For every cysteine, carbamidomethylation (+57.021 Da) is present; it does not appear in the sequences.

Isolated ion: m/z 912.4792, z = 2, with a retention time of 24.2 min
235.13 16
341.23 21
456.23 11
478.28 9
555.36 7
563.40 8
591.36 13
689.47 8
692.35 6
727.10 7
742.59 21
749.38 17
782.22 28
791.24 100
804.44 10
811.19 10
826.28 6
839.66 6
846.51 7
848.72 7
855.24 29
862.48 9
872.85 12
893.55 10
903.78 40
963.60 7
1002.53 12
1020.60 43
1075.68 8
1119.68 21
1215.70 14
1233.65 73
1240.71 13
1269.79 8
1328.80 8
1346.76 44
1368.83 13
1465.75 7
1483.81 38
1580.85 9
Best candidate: DKPHINVGTIGHVDHGK (0.99)
PTMs: none
Theoretical neutral mass: 1822.9438 Da
Cleavages seen: 15 of 16
Measured neutral mass: 1822.944 Da
Order not shown by the fragments: D14-H15
Labelled peaks: y4 (456.23) | y5 +V (555.36) | y6 +H (692.35) | y7 +G (749.38) | y8 +I (862.48) | y9 +T (963.60) | y10 +G (1020.60) | y11 +V (1119.68) | y12 +N (1233.65) | y13 +I (1346.76) | y14 +H (1483.81) | y15 +P (1580.85) | y15++ (791.24) | y16++ +K (855.24) | b4 (478.28) | b5 +I (591.36) | b7 +NV (804.44) | b10 +GTI (1075.68) | b12 +GH (1269.79) | b13 +V (1368.83) | b15++ +DH (811.19) | b16++ +G (839.66) | y10-H2O (1002.53) | y12-H2O (1215.70) | y13-H2O (1328.80) | y15-H2O++ (782.22) | a5 (563.40) | b3 or y3 (341.23) | y14++ or b14++ (742.59) | parent-H2O++ (903.78)

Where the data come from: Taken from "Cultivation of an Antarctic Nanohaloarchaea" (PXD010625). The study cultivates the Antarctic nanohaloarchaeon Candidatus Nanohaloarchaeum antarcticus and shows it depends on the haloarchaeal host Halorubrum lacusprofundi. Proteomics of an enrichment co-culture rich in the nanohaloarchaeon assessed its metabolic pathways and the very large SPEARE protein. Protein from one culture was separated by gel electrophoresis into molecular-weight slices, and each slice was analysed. Proteins were proteolysed with trypsin. Data were collected on Orbitrap Fusion Lumos. The fragment scans are low resolution (about ±0.5 m/z).